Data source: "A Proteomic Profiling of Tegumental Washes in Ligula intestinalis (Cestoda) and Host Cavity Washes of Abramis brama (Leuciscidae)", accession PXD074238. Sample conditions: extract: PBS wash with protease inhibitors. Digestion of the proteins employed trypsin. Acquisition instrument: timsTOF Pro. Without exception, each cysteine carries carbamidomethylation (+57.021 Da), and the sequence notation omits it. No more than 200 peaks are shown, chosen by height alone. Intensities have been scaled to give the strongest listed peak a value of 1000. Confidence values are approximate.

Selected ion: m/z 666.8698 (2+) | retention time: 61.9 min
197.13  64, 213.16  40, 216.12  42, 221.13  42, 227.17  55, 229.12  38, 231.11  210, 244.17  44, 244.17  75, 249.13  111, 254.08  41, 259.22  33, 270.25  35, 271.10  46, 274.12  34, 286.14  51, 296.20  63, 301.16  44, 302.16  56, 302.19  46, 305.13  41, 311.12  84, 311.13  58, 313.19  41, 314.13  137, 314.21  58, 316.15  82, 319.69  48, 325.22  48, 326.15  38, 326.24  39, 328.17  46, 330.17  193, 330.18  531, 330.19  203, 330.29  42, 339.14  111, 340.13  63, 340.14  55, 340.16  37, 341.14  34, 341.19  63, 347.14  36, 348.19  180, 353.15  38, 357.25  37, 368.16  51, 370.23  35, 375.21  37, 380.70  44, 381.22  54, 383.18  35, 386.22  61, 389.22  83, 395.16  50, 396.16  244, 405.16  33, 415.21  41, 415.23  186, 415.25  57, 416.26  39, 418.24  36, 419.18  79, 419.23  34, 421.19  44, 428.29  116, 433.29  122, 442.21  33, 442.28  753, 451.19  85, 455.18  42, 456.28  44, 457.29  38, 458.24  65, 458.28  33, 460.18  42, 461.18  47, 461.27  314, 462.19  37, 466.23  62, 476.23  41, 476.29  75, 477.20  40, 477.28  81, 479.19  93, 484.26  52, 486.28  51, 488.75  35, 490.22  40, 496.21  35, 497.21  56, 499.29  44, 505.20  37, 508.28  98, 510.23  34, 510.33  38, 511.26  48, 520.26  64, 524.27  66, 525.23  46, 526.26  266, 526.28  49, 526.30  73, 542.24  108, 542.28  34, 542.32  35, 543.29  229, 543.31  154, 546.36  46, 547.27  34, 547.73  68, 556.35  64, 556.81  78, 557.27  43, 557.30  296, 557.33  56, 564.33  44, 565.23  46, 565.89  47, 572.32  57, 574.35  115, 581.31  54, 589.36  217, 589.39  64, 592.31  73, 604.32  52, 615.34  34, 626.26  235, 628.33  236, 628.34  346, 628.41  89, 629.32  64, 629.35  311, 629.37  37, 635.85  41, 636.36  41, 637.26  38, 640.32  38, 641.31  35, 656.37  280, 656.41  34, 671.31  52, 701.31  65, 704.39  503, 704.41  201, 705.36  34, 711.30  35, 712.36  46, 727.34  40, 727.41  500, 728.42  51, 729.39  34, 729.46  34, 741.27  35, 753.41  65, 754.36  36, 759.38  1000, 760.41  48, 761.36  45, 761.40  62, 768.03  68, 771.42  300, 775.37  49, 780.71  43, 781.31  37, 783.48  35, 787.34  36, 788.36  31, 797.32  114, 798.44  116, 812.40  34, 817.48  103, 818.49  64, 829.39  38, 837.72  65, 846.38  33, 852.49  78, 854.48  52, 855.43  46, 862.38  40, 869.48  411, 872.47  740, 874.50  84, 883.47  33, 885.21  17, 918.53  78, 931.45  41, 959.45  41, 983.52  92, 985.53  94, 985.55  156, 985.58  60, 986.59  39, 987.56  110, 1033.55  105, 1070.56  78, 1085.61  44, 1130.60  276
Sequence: FTVLLMAN[+0.9840]GPLR
Confidence: 99%
Modified residues: deamidation on N8
Molecular formula: C61H101N15O16S
Calculated monoisotopic mass: 1331.7271 Da
Explained intensity: 27%
Backbone bonds with an ion: 7 of 11
What each peak is: 442.28 -> y4, 557.30 -> y5, 628.34 -> y6, 759.38 -> y7, 872.47 -> y8, 985.55 -> y9, 249.13 -> b2, 348.19 -> b3, 461.27 -> b4, 574.35 -> b5, 855.43 -> y8-NH3, 231.11 -> b2-H2O, 330.18 -> b3-H2O, 556.35 -> b5-H2O, 931.45 -> b9-NH3, 221.13 -> a2, 546.36 -> a5, 314.21 -> TVL internal, 326.24 -> VLL internal, 457.29 -> VLLM internal